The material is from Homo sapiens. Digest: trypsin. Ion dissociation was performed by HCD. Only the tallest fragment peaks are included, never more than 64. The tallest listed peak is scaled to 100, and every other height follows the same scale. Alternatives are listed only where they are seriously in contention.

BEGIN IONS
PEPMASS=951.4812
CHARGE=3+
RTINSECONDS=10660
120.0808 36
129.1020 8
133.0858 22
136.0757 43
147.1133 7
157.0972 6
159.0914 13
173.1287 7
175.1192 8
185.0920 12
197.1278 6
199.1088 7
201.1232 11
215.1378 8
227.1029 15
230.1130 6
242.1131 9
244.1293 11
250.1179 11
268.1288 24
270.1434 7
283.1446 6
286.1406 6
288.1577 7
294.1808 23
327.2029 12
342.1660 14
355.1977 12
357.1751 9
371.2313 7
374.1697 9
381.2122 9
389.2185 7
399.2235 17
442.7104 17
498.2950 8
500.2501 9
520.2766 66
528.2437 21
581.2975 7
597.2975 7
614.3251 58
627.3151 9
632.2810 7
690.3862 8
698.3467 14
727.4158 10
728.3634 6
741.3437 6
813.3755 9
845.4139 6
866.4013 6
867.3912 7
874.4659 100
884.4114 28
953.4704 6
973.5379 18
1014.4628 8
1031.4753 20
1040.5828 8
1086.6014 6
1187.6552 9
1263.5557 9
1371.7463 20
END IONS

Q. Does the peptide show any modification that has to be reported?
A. None to report.

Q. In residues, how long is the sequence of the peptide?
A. 28 residues in total.

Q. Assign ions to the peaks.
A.
147.1133,y1 +K
294.1808,y2 +F
520.2766,y4 +PE
690.3862,y6 +GL
389.2185,y7++ +S
874.4659,y8 +P
973.5379,y9 +V
1086.6014,y10 +L
1187.6552,y11 +T
1371.7463,y13 +PS
199.1088,b2 +TP
270.1434,b3 +A
357.1751,b4 +S
813.3755,b9
884.4114,b10 +A
1031.4753,b11 +F
129.1020,y1-H2O
866.4013,b10-H2O
867.3912,b10-NH3
1014.4628,b11-NH3
1263.5557,b13-H2O
157.0972,int(SP-CO)
173.1287,int(SL-CO)
185.0920,int(SP)
197.1278,int(VP)
201.1232,int(SL)
215.1378,int(TL)
227.1029,int(PE)
242.1131,int(PSG)
268.1288,int(PST-H2O)
286.1406,int(PST)
288.1577,int(SLS)
355.1977,int(PSGL)
374.1697,int(PEF)
399.2235,int(PSTL)
498.2950,int(PSTLV)
528.2437,int(PSSANA)
120.0808,imm(F)
136.0757,imm(Y)

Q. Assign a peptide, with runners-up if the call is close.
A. TPASPSSANAFYSLSPSTLVPSGLPEFK, probability 0.99

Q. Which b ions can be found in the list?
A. b2, b3, b4, b9, b10 and b11.